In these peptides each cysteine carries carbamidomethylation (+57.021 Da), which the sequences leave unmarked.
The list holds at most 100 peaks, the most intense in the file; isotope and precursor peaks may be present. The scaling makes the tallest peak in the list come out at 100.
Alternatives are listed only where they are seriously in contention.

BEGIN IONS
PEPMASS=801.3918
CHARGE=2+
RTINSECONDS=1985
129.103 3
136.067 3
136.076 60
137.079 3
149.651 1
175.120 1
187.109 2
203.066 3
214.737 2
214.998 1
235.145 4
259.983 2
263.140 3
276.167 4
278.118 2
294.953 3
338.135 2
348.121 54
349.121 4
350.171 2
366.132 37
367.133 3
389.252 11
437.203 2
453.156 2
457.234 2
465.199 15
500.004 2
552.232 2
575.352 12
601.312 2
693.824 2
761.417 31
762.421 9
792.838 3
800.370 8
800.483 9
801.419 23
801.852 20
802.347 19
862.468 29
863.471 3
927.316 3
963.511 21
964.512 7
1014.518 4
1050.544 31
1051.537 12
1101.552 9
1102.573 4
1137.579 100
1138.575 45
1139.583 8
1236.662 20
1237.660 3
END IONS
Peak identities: 1137.579 = y11; 136.076 = Y immonium; 348.121 = b3-H2O; 1138.575 = y11 M+1; 366.132 = b3; 1050.544 = y10; 761.417 = y7; 862.468 = y8; 963.511 = y9; 465.199 = b4; 575.352 = y5; 389.252 = y3; 762.421 = y7 M+1; 1139.583 = y11 M+2; 964.512 = y9 M+1; 276.167 = y2; 349.121 = b3-H2O M+1; 235.145 = int. YV-CO; 367.133 = b3 M+1; 263.140 = int. YV; 863.471 = y8 M+1; 137.079 = Y immonium M+1; 203.066 = b2; 552.232 = b5; 437.203 = a4; 338.135 = a3; 350.171 = int. SYV; 187.109 = int. VS; 175.120 = y1
Top candidate: DSYVSSTTGESVITR (prob. 99%)
Modified residues: none
Calculated mass: 1600.7580 Da
Cleavages seen: 11 of 14
Protein: Importin subunit alpha-7 (KPNA6, O60684)
Location: 69-83
Species: Homo sapiens

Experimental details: The biological material was derived from Homo sapiens. Tandem mass spectra were obtained by HCD.